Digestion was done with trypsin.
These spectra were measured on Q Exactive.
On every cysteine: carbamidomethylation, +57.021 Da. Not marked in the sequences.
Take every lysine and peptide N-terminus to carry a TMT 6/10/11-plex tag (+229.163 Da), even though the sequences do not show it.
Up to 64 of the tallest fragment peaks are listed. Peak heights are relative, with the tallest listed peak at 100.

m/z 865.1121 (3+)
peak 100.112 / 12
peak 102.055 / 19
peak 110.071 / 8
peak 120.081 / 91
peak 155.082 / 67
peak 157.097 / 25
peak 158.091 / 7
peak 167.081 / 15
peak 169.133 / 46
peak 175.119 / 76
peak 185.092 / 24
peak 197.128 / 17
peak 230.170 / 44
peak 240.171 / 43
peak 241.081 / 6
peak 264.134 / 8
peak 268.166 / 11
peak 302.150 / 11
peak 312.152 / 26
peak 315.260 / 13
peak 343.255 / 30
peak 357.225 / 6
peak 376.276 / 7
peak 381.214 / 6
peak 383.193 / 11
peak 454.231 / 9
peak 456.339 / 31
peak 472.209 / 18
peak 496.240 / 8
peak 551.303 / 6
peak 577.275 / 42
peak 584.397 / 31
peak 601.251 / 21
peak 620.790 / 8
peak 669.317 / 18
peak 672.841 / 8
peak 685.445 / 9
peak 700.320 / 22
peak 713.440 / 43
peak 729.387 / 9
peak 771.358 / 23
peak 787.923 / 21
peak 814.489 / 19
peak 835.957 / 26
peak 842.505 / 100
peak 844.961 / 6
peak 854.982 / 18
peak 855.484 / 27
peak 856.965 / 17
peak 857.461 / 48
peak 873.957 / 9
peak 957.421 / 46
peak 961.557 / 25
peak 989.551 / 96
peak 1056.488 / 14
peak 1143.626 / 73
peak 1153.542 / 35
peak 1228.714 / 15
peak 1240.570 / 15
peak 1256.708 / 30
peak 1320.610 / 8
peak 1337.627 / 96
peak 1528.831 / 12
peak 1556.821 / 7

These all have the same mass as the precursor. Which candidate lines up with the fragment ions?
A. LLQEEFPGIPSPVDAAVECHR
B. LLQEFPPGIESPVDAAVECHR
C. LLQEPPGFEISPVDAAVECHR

A, i.e. LLQEEFPGIPSPVDAAVECHR. The number of matched b and y ions is 20 for A, 15 for B and 15 for C.

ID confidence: very strong
Interpreted peaks:
- y1, 175.119
- y3, 472.209
- y4, 601.251
- y5, 700.320
- y6, 771.358
- y8, 957.421
- y9, 1056.488
- y10, 1153.542
- y10^2, 577.275
- y11, 1240.570
- y11^2, 620.790
- y12, 1337.627
- y12^2, 669.317
- b1, 343.255
- b2, 456.339
- b3, 584.397
- b4, 713.440
- b6, 989.551
- b8, 1143.626
- b9, 1256.708
- y1-NH3, 158.091
- y12-NH3, 1320.610
- a1, 315.260
- a4, 685.445
- a6, 961.557
- a9, 1228.714
- internal PG, 155.082
- internal PS-CO, 157.097
- internal PS-H2O, 167.081
- internal PV-CO, 169.133
- internal PS, 185.092
- internal PV, 197.128
- internal PGI, 268.166
- internal FPG, 302.150
- internal PSPV, 381.214
- internal PVDA, 383.193
- internal PVDAA, 454.231
- internal PSPVD, 496.240
- E immonium, 102.055
- H immonium, 110.071
- F immonium, 120.081
- tag ion, 230.170